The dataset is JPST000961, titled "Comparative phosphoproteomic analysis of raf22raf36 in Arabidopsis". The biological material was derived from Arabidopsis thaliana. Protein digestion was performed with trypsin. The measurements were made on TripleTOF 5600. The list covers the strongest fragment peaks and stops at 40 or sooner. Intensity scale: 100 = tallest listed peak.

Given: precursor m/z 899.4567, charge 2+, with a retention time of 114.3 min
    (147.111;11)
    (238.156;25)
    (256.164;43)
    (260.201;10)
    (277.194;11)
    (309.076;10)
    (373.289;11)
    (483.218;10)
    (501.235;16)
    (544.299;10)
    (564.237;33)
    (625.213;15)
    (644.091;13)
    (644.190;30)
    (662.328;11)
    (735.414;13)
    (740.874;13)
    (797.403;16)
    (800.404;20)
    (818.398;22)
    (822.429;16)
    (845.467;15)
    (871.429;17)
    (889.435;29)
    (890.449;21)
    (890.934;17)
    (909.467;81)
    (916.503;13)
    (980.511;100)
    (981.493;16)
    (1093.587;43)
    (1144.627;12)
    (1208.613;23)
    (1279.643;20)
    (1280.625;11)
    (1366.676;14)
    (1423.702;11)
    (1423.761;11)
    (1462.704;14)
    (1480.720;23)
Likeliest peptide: GFLGGSADLASSNM[Oxidation]TLLK - 99%
Elemental formula: C77H128N20O27S
Monoisotopic mass: 1796.8979 Da
Mass error: +0.6 ppm
Cleavages seen: 12 of 17
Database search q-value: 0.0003
Measured neutral mass: 1796.899 Da
Termini: one end was not made by the enzyme
Peak labels:
ion	m/z
y9	980.511
y8	909.467
y10	1093.587
b10	889.435
y15	1480.720
y11	1208.613
b9	818.398
precursor-H2O 2+	890.449
y12	1279.643
b10-H2O	871.429
precursor-NH3 2+	890.934
y7	822.429
b6-H2O	501.235
y16 2+	797.403
y8-CH4SO	845.467
y13	1366.676
y15-H2O	1462.704
y6	735.414
y15 2+	740.874
y9-CH4SO	916.503
y14	1423.702
y1	147.111